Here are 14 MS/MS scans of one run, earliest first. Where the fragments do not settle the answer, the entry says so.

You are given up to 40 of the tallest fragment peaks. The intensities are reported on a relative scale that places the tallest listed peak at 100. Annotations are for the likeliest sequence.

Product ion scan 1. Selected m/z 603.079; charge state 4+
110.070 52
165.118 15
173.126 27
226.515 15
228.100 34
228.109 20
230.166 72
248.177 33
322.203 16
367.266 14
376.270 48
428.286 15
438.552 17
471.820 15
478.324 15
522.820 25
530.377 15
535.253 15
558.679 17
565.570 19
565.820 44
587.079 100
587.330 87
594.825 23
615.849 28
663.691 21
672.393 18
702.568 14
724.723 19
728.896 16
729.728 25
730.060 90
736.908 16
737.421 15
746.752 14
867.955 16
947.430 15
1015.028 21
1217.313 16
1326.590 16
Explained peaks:
* 376.270 = y1
* 522.820 = b5++
* 615.849 = b7++
* 672.393 = b8++
* 736.908 = b9++
* 322.203 = y3-H2O++
* 587.079 = precursor-CH4SO++++
* 230.166 = tag ion
* 587.330 = precursor-CH4SO++++ M+1
Leading candidate: [TMT6plex]-QTK[TMT6plex]VEGELEEM[Oxidation]ERK[TMT6plex] 90%
Chemical formula: C94[13C]12H180N23[15N]3O34S; Share of listed intensity explained: 37%; Bond coverage: 5 of 13

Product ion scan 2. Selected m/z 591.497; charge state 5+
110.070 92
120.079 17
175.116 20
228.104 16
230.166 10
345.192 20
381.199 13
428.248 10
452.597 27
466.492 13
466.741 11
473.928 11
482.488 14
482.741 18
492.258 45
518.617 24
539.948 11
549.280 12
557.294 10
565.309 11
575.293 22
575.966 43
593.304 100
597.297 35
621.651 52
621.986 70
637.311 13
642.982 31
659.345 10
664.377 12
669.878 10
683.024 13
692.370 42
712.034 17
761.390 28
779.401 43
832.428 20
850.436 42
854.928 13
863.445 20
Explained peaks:
* 175.116 = y1
* 473.928 = y9+++
* 345.192 = b1
* 492.258 = b2
* 593.304 = b3
* 692.370 = b4
* 779.401 = b5
* 850.436 = b6
* 575.293 = b3-H2O
* 761.390 = b5-H2O
* 832.428 = b6-H2O
* 565.309 = a3
* 664.377 = a4
* 110.070 = H immonium
* 120.079 = F immonium
* 230.166 = tag ion
Leading candidate: [TMT6plex]-DFTVSALHGDM[Oxidation]DQK[TMT6plex]ERDVIM[Oxidation]R 90%
Chemical formula: C119[13C]8H207N33[15N]2O41S2; Share of listed intensity explained: 51%; Bond coverage: 8 of 20

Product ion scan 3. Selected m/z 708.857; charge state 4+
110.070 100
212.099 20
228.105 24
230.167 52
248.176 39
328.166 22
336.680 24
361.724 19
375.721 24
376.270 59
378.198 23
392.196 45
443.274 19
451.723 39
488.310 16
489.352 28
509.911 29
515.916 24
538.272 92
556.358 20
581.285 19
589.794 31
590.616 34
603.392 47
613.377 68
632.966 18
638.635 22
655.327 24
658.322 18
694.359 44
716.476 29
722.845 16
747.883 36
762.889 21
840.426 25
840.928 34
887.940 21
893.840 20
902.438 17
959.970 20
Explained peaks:
* 376.270 = y1
* 747.883 = y11++
* 840.426 = y14++
* 443.274 = b2
* 556.358 = b3
* 613.377 = b4
* 375.721 = b5++
* 959.970 = y16-NH3++
* 110.070 = H immonium
* 230.167 = tag ion
* 840.928 = y14++ M+1
Leading candidate: [TMT6plex]-NVLGHM[Oxidation]QQGGAPSPFDRNFGTK[TMT6plex] 90%
Chemical formula: C118[13C]8H196N34[15N]2O36S; Share of listed intensity explained: 36%; Bond coverage: 7 of 21

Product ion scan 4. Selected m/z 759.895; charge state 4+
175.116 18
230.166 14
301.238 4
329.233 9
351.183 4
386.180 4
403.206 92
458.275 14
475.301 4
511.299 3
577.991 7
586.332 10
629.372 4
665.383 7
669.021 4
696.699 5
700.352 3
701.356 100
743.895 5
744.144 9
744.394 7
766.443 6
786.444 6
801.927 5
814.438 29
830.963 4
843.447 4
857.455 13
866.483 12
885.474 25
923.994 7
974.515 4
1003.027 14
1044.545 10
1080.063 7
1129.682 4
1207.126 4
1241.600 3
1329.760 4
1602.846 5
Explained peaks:
* 175.116 = y1
* 403.206 = y3
* 766.443 = y9++
* 511.299 = y9+++
* 830.963 = y10++
* 866.483 = y11++
* 577.991 = y11+++
* 923.994 = y12++
* 974.515 = y13++
* 1003.027 = y14++
* 669.021 = y14+++
* 329.233 = b1
* 458.275 = b2
* 586.332 = b3
* 701.356 = b4
* 814.438 = b5
* 885.474 = b6
* 386.180 = y3-NH3
* 1241.600 = b10-CH4SO
* 301.238 = a1
* 786.444 = a5
* 743.895 = precursor-CH4SO++++
* 230.166 = tag ion
* 744.144 = precursor-CH4SO++++ M+1
* 744.394 = precursor-CH4SO++++ M+2
Leading candidate: [TMT6plex]-VEQDLAM[Oxidation]GTDAEGEK[TMT6plex]IK[TMT6plex]DPMR 99%
Chemical formula: C120[13C]12H221N30[15N]3O43S2; Share of listed intensity explained: 83%; Bond coverage: 14 of 20

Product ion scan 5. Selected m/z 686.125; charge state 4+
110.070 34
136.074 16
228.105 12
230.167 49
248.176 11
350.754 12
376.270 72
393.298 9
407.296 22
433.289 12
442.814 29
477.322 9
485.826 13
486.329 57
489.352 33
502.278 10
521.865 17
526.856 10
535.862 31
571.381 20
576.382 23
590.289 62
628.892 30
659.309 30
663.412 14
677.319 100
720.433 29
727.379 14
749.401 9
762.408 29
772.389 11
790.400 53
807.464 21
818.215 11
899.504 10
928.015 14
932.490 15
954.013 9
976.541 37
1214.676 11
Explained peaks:
* 376.270 = y1
* 489.352 = y2
* 576.382 = y3
* 663.412 = y4
* 720.433 = y5
* 807.464 = y6
* 899.504 = y16++
* 928.015 = y17++
* 976.541 = y18++
* 590.289 = b4
* 677.319 = b5
* 790.400 = b6
* 932.490 = b17++
* 659.309 = b5-H2O
* 772.389 = b6-H2O
* 762.408 = a6
* 230.167 = tag ion
Leading candidate: [TMT6plex]-SSADSLPGPISRQPLGAASGSSLK[TMT6plex] 90%
Chemical formula: C112[13C]8H203N31[15N]2O39; Share of listed intensity explained: 60%; Bond coverage: 12 of 23

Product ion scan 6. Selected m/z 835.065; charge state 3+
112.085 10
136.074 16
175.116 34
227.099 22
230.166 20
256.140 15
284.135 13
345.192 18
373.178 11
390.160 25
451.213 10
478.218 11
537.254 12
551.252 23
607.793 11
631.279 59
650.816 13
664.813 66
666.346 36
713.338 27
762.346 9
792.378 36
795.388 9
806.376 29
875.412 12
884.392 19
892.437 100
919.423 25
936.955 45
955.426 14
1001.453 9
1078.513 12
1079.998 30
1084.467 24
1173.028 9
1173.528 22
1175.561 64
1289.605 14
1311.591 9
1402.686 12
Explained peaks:
* 175.116 = y1
* 666.346 = y5
* 795.388 = y6
* 892.437 = y7
* 1078.513 = y8
* 1175.561 = y9
* 1289.605 = y10
* 1402.686 = y11
* 936.955 = y16++
* 1079.998 = y20++
* 345.192 = b1
* 631.279 = b5
* 451.213 = b8++
* 551.252 = b10++
* 607.793 = b11++
* 664.813 = b12++
* 713.338 = b13++
* 806.376 = b14++
* 919.423 = b16++
* 373.178 = y3-NH3
* 875.412 = y7-NH3
* 884.392 = b8-NH3
* 955.426 = b9-NH3
* 478.218 = b9-NH3++
* 1084.467 = b10-NH3
* 1311.591 = b12-NH3
* 227.099 = internal PE
* 256.140 = internal PW-CO
* 284.135 = internal PW
* 390.160 = internal PEY
* 112.085 = R-NH3 immonium
* 136.074 = Y immonium
* 230.166 = tag ion
Leading candidate: [TMT6plex]-DGGGDGGRAELNPWPEYINTR 99%
Chemical formula: C105[13C]4H164N31[15N]O36; Share of listed intensity explained: 89%; Bond coverage: 11 of 20

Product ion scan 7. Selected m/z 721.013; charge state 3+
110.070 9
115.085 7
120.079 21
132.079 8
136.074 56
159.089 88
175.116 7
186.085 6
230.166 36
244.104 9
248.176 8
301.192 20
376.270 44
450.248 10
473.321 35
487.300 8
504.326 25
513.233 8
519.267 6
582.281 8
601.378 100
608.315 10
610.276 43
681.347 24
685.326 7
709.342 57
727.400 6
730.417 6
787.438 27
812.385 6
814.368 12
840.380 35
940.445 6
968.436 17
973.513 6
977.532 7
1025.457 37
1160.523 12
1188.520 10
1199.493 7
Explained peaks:
* 376.270 = y1
* 504.326 = y2
* 601.378 = y3
* 301.192 = y3++
* 730.417 = y4
* 787.438 = y5
* 973.513 = y6
* 450.248 = b2
* 610.276 = b3
* 709.342 = b4
* 840.380 = b5
* 968.436 = b6
* 1025.457 = b7
* 1188.520 = b8
* 487.300 = y2-NH3
* 582.281 = a3
* 681.347 = a4
* 812.385 = a5
* 940.445 = a6
* 1160.523 = a8
* 186.085 = internal QG
* 244.104 = internal WG
* 136.074 = Y immonium
* 159.089 = W immonium
* 230.166 = tag ion
Leading candidate: [TMT6plex]-GYC[Carbamidomethyl]VMQGYWGEPQK[TMT6plex] 99%
Chemical formula: C92[13C]8H147N21[15N]2O26S2; Share of listed intensity explained: 82%; Bond coverage: 12 of 13

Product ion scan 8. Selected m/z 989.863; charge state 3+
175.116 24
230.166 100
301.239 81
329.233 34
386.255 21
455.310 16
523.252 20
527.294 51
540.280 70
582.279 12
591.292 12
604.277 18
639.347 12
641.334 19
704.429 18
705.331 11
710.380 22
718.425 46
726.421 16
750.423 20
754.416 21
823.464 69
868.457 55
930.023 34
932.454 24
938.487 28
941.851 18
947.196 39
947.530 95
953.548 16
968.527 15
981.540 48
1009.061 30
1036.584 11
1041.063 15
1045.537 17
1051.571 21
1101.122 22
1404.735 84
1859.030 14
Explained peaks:
* 175.116 = y1
* 604.277 = y5
* 329.233 = b1
* 591.292 = b3
* 705.331 = b4
* 932.454 = b6
* 1045.537 = b7
* 750.423 = b9++
* 1041.063 = b14++
* 540.280 = y5-CH4SO
* 639.347 = y6-CH4SO
* 710.380 = y7-CH4SO
* 823.464 = y8-CH4SO
* 938.487 = y9-CH4SO
* 1051.571 = y10-CH4SO
* 1404.735 = y13-CH4SO
* 1859.030 = y15-CH4SO
* 527.294 = b3-CH4SO
* 641.334 = b4-CH4SO
* 754.416 = b5-CH4SO
* 868.457 = b6-CH4SO
* 981.540 = b7-CH4SO
* 301.239 = a1
* 968.527 = precursor-CH4SO+++
* 230.166 = tag ion
Leading candidate: [TMT6plex]-VM[Oxidation]DNLNLPK[TMT6plex]PQQIDIAVPANM[Oxidation]R 90%
Chemical formula: C123[13C]8H221N33[15N]2O38S2; Share of listed intensity explained: 68%; Bond coverage: 9 of 21

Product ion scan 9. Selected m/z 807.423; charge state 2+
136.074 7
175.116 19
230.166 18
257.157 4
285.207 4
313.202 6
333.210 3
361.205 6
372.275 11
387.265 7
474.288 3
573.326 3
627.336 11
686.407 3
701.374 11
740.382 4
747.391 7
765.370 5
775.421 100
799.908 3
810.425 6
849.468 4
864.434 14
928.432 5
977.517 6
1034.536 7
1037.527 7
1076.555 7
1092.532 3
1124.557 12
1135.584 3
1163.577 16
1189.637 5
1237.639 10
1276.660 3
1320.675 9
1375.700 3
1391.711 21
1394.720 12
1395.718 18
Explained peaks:
* 175.116 = y1
* 387.265 = y3
* 573.326 = y5
* 686.407 = y6
* 849.468 = y7
* 1037.527 = y9
* 1124.557 = y10
* 1237.639 = y11
* 765.370 = b5
* 928.432 = b6
* 257.157 = y2-NH3
* 701.374 = b5-CH4SO
* 864.434 = b6-CH4SO
* 977.517 = b7-CH4SO
* 1034.536 = b8-CH4SO
* 1163.577 = b9-CH4SO
* 1276.660 = b10-CH4SO
* 775.421 = precursor-CH4SO++
* 136.074 = Y immonium
* 230.166 = tag ion
Leading candidate: [TMT6plex]-M[Oxidation]ISGMYLGEIVR 98%
Chemical formula: C68[13C]4H121N16[15N]O20S2; Share of listed intensity explained: 64%; Bond coverage: 8 of 11

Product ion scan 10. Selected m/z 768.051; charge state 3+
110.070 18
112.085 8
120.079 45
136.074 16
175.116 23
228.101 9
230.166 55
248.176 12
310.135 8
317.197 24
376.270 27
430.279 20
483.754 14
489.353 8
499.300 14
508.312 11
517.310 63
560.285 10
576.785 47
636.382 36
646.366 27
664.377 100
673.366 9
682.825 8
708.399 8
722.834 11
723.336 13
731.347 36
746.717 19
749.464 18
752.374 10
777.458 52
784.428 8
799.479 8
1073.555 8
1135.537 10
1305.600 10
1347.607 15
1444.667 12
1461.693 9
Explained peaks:
* 175.116 = y1
* 317.197 = b1
* 430.279 = b2
* 517.310 = b3
* 664.377 = b4
* 777.458 = b5
* 1461.693 = y12-CH4SO
* 499.300 = b3-H2O
* 646.366 = b4-H2O
* 636.382 = a4
* 749.464 = a5
* 746.717 = precursor-CH4SO+++
* 310.135 = internal PPD
* 112.085 = R-NH3 immonium
* 120.079 = F immonium
* 136.074 = Y immonium
* 230.166 = tag ion
Leading candidate: [TMT6plex]-SISFIPPDGEFELM[Oxidation]RYR 90%
Chemical formula: C102[13C]4H161N24[15N]O30S; Share of listed intensity explained: 63%; Bond coverage: 6 of 16

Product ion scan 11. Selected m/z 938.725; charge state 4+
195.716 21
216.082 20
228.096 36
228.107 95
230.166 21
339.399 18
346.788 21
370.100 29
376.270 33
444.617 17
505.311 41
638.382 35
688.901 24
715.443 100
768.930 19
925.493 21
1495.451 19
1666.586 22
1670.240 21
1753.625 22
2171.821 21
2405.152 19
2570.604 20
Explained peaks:
* 376.270 = y1
* 505.311 = y2
* 715.443 = y4
* 638.382 = b7++
* 688.901 = b8++
* 925.493 = b13++
* 230.166 = tag ion
Leading candidate: [TMT6plex]-M[Oxidation]K[TMT6plex]LTVIDTPGFGDQINNENC[Carbamidomethyl]WEPIEK[TMT6plex] 60% or something unlisted 40%

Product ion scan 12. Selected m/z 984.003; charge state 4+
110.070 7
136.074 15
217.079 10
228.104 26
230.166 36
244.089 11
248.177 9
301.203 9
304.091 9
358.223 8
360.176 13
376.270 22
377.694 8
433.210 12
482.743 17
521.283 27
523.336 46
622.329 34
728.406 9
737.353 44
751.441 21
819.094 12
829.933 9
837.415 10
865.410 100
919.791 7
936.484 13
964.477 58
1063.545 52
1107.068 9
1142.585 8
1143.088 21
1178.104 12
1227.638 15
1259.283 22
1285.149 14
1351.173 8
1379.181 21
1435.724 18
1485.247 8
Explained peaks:
* 376.270 = y1
* 523.336 = y2
* 751.441 = y4
* 1107.068 = y14++
* 1142.585 = y15++
* 1178.104 = y16++
* 1227.638 = y17++
* 1285.149 = y18++
* 1379.181 = y20++
* 919.791 = y20+++
* 1435.724 = y21++
* 1485.247 = y22++
* 301.203 = b1
* 358.223 = b2
* 521.283 = b3
* 622.329 = b4
* 737.353 = b5
* 865.410 = b6
* 964.477 = b7
* 1063.545 = b8
* 837.415 = a6
* 936.484 = a7
* 217.079 = internal TD
* 244.089 = internal DQ
* 304.091 = internal GMD
* 136.074 = Y immonium
* 230.166 = tag ion
* 1143.088 = y15++ M+1
Leading candidate: [TMT6plex]-AGYTDQVVIGMDVAASEFYRSGK[TMT6plex]YDLDFK[TMT6plex] 99%
Chemical formula: C170[13C]12H277N38[15N]3O53S; Share of listed intensity explained: 81%; Bond coverage: 17 of 28

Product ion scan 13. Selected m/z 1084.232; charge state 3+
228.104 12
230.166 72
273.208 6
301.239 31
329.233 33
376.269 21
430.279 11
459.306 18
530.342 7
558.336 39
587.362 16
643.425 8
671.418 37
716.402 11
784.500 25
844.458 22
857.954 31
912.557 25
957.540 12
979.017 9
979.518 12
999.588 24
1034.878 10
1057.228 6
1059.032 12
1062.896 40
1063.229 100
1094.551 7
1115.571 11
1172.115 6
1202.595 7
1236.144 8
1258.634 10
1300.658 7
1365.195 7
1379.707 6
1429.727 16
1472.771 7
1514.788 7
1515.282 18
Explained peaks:
* 376.269 = y1
* 329.233 = b1
* 430.279 = b2
* 558.336 = b3
* 671.418 = b4
* 784.500 = b5
* 912.557 = b6
* 999.588 = b7
* 857.954 = b13++
* 979.017 = b15++
* 1059.032 = b16++
* 1115.571 = b17++
* 1172.115 = b18++
* 1236.144 = b19++
* 1300.658 = b20++
* 459.306 = y2-CH4SO
* 587.362 = y3-CH4SO
* 716.402 = y4-CH4SO
* 844.458 = y5-CH4SO
* 957.540 = y6-CH4SO
* 1472.771 = y10-CH4SO
* 301.239 = a1
* 530.342 = a3
* 643.425 = a4
* 1062.896 = precursor-CH4SO+++
* 230.166 = tag ion
* 979.518 = b15++ M+1
* 1063.229 = precursor-CH4SO+++ M+1
Leading candidate: [TMT6plex]-VTQILQSPAFREDLEC[Carbamidomethyl]LIQEQM[Oxidation]K[TMT6plex] 99%
Chemical formula: C136[13C]8H238N34[15N]2O44S2; Share of listed intensity explained: 85%; Bond coverage: 15 of 22

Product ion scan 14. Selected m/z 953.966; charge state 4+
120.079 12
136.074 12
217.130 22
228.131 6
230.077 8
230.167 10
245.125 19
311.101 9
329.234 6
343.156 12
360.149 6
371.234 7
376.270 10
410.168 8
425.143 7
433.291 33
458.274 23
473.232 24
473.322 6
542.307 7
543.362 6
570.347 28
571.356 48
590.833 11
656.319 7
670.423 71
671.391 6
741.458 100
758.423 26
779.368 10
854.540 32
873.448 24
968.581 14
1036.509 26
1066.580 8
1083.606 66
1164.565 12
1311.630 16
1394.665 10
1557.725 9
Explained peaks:
* 376.270 = y1
* 433.291 = y2
* 570.347 = y3
* 671.391 = y4
* 758.423 = y5
* 873.448 = y6
* 1036.509 = y7
* 1164.565 = y8
* 1311.630 = y9
* 656.319 = y9++
* 329.234 = b1
* 458.274 = b2
* 571.356 = b3
* 670.423 = b4
* 741.458 = b5
* 854.540 = b6
* 968.581 = b7
* 1083.606 = b8
* 1394.665 = y10-CH4SO
* 1557.725 = y11-CH4SO
* 1066.580 = b8-NH3
* 543.362 = a3
* 217.130 = internal PF-CO
* 228.131 = internal IN
* 245.125 = internal PF
* 311.101 = internal YM[Oxidation]
* 343.156 = internal IND
* 360.149 = internal DPF
* 410.168 = internal YM[Oxidation]V
* 425.143 = internal NYM[Oxidation]
* 473.232 = internal DPFI
* 120.079 = F immonium
* 136.074 = Y immonium
* 230.167 = tag ion
Leading candidate: [TMT6plex]-VEIVAINDPFIDLNYM[Oxidation]VYM[Oxidation]FQYDSTHGK[TMT6plex] 98%
Chemical formula: C169[13C]8H264N36[15N]2O51S2; Share of listed intensity explained: 94%; Bond coverage: 17 of 27

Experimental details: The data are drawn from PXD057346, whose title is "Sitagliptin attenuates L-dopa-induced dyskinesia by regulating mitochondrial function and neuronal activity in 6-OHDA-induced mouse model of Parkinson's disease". The sample under study is from Mus musculus. Striatal proteins digested on S-Trap with trypsin/LysC, TMT 11-plex labelled, pooled, high-pH reversed-phase fractionated into 24 fractions; nanoLC on C18 with Orbitrap Exploris 240 plus FAIMS Pro (CV -45/-60), HCD MS/MS. Sample conditions: run type: fraction series; material: striatum; mixed conditions: vehicle + L-dopa and sitagliptin + L-dopa; fraction: fraction 09. Proteolytic enzyme: trypsin. Fragmentation: HCD; instrument: Orbitrap Exploris 240.